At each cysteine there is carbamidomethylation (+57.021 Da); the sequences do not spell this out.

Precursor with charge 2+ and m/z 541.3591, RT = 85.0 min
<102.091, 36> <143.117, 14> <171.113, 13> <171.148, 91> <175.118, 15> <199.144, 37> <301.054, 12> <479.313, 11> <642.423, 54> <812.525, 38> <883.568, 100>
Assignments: y1 at 175.118, y6 at 642.423, y8 at 812.525, y9 at 883.568, b2 at 199.144, a2 at 171.148, internal-VA-CO at 143.117, internal-VA at 171.113
ID: VVAGIGILAIR (strong, 90%)
Modifications: none
Share of listed intensity explained: 86%
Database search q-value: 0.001
Order not fixed by the main ion series: G4-I5, G6-I10

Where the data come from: The study examines the function of DivIVA-domain proteins of Mycobacterium smegmatis, here the interaction partners of Msm5083 in lipid biogenesis. Anti-FLAG immunoprecipitates from a strain expressing 3XFLAG-tagged Msm5083 and from a control strain carrying the empty 3XFLAG vector, both grown 12 h, were compared in four biological replicates each. FLAG immunoprecipitation from cell lysates; reduction with TCEP, alkylation with iodoacetamide, trypsin digestion 16 h at 37 °C, C18 cleanup; LC-MS/MS on Orbitrap, Proteome Discoverer results. Sample conditions: organism: Mycobacterium smegmatis; material: cell lysate immunoprecipitate; treatment: anti-FLAG pull-down; time: 12 h growth. Proteins were subjected to digestion with trypsin. The fragmentation method was HCD, and the measurements were made on orbitrap.